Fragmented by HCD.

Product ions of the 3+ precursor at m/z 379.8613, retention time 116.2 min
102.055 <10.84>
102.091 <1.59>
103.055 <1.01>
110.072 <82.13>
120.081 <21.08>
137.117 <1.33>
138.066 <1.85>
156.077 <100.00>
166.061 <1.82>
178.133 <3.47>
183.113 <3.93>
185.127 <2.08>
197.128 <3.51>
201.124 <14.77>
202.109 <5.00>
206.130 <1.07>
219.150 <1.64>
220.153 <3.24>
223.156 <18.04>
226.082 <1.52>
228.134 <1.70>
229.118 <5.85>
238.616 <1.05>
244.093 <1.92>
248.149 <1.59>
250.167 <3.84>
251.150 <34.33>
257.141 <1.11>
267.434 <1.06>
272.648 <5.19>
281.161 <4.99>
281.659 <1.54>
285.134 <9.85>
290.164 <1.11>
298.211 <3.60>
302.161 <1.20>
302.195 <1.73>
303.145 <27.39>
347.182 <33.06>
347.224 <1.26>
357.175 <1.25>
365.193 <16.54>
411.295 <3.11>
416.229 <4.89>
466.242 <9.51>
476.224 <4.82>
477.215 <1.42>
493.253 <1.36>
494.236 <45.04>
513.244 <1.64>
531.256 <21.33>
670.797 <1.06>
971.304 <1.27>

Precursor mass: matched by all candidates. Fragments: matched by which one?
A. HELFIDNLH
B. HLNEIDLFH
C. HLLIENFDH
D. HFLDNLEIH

B - HLNEIDLFH.

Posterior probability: 0.99
Fragment assignments: 156.077 [y1], 110.072 [Imm-H], 494.236 [b4], 251.150 [b2], 347.182 [b3-H2O], 303.145 [y2], 531.256 [y4], 120.081 [Imm-F], 223.156 [a2], 365.193 [b3], 201.124 [int ID-CO], 102.055 [Imm-E], 285.134 [y2-H2O], 466.242 [a4], 229.118 [int ID], 416.229 [y3], 476.224 [b4-H2O], 244.093 [int NE], 138.066 [y1-H2O], 228.134 [int LN], 513.244 [y4-H2O], 226.082 [int NE-H2O], 477.215 [b4-NH3], 357.175 [int LNE], 238.616 [b4-H2O++]